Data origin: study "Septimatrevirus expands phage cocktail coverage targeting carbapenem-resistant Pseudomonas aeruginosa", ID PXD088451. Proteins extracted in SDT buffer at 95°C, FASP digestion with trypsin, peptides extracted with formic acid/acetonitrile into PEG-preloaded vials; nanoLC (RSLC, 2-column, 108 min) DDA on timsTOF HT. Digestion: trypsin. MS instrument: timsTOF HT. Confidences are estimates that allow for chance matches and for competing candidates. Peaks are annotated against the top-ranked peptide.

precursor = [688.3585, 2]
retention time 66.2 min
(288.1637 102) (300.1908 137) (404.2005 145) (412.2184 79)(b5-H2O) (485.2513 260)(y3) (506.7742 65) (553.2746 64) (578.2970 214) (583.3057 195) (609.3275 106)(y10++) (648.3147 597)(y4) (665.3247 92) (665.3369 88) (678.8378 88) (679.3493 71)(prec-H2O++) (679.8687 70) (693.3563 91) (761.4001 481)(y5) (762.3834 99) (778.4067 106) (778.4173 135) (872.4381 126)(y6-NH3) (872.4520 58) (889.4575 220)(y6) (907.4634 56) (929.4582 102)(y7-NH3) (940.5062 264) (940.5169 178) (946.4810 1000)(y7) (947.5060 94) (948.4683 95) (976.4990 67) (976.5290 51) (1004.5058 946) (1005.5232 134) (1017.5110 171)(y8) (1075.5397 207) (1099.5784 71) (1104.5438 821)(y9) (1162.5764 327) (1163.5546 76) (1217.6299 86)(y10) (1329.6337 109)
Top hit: ASISAGQIYYFR (50%); ASLSAGQIYYFR (50%)
Mass alone cannot separate the I and L versions.